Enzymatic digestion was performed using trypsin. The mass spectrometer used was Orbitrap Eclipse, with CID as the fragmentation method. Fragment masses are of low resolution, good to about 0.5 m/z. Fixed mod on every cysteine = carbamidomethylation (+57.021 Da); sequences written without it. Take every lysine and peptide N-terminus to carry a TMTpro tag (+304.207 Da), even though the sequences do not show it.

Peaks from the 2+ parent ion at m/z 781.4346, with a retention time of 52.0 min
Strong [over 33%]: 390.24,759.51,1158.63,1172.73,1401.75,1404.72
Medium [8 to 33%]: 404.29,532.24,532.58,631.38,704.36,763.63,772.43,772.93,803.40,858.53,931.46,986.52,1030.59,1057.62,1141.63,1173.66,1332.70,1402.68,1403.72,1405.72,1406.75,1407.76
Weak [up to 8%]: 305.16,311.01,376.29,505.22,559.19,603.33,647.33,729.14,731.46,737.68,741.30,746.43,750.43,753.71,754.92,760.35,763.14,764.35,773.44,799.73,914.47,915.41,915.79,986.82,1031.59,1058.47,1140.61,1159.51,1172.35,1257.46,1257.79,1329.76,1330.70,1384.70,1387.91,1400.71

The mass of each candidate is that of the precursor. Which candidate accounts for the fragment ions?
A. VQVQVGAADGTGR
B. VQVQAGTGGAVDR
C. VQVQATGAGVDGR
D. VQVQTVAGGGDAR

Select A (VQVQVGAADGTGR). Compare the matched b and y ions: 19 for A, 10 for B, 10 for C and 10 for D.

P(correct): 99%
Fragment matches: 390.24 y4 | 505.22 y5 | 647.33 y7 | 704.36 y8 | 803.40 y9 | 931.46 y10 | 1030.59 y11 | 1158.63 y12 | 404.29 b1 | 532.24 b2 | 631.38 b3 | 759.51 b4 | 858.53 b5 | 986.52 b7 | 1057.62 b8 | 1172.73 b9 | 1330.70 b11 | 1387.91 b12 | 559.19 y6-NH3 | 914.47 y10-NH3 | 1140.61 y12-H2O | 1141.63 y12-NH3 | 376.29 a1 | 731.46 a4 | 772.43 precursor-H2O++ | 760.35 b4 iso1 | 1031.59 y11 iso1 | 1058.47 b8 iso1 | 1159.51 y12 iso1 | 1173.66 b9 iso1